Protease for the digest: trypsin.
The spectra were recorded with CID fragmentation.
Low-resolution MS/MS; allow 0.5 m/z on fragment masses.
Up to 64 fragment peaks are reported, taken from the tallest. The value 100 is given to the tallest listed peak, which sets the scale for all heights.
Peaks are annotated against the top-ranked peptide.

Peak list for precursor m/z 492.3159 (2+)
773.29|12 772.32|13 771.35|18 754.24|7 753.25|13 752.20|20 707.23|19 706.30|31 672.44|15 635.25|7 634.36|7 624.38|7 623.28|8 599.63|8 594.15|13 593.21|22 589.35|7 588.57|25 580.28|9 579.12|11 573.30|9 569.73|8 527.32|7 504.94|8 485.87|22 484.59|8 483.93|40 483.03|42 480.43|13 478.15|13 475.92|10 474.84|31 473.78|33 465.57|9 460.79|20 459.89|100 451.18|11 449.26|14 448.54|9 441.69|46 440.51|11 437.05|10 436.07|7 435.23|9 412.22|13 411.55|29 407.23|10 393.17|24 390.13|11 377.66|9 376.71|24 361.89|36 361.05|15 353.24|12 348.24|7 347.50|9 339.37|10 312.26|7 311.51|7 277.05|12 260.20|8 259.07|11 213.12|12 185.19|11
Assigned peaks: 361.05: y3 +ADR, 573.30: y5 +VL, 672.44: y6 +V, 771.35: y7 +V, 213.12: b2 +LV, 312.26: b3 +V, 623.28: b6 +VVL, 393.17: b4-H2O, 185.19: a2, 483.03: prec-H2O^2
Assignment: LVVVVLADR (99%)
Modified residues: none | Precursor error: -0.3 ppm | Bonds covered: 4 of 8 | Neutral mass: 982.617 Da | Order taken from the database: L1-V2, V5-L6, A7-R9